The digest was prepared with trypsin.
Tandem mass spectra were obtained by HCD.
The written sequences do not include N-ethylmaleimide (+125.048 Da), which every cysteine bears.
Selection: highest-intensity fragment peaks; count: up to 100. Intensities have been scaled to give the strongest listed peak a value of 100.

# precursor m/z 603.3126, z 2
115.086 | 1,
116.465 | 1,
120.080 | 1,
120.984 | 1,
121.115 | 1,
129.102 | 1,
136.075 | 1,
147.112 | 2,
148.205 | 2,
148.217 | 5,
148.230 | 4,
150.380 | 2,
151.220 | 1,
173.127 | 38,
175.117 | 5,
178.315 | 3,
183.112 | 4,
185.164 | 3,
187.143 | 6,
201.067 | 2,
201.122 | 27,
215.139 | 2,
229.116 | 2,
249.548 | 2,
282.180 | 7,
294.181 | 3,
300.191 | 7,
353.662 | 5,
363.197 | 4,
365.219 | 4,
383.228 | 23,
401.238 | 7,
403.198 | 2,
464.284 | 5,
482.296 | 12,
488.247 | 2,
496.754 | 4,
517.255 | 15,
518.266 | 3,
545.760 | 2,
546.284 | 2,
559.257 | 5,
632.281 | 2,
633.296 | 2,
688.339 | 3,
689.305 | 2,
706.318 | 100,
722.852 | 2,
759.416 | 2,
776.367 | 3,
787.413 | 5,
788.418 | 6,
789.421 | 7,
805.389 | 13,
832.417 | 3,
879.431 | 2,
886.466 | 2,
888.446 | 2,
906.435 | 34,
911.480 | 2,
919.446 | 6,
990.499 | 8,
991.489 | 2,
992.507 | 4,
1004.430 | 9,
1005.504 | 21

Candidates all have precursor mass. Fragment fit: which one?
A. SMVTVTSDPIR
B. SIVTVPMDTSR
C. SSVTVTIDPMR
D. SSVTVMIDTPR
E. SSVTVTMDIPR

B - SIVTVPMDTSR.

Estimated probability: 0.99
Peaks accounted for: a(2) 173.127, y(1) 175.117, b(2)-H2O 183.112, b(2) 201.122, b(3)-H2O 282.180, b(3) 300.191, y(6)++ 353.662, y(3) 363.197, b(4)-H2O 383.228, b(4) 401.238, y(7)++ 403.198, b(5)-H2O 482.296, y(6) 706.318, y(7) 805.389, y(8) 906.435, y(9) 1005.504